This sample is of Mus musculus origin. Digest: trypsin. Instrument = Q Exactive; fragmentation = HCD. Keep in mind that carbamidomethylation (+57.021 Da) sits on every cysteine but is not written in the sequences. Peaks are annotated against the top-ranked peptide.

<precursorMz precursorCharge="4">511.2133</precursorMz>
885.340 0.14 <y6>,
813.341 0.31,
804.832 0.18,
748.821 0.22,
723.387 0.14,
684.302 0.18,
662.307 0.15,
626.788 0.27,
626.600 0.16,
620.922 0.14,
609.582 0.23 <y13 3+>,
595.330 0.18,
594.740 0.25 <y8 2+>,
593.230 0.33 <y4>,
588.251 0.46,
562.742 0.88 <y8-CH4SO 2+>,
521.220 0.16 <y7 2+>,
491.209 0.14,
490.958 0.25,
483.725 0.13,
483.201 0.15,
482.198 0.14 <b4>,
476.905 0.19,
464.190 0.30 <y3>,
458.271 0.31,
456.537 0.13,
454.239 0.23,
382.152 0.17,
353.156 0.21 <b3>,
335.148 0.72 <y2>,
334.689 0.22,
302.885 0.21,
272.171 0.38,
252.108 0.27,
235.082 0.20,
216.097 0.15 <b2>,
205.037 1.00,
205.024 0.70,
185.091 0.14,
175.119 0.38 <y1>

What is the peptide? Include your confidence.
TNHEEDKM(+15.99)RYEEECR (confidence 0.99)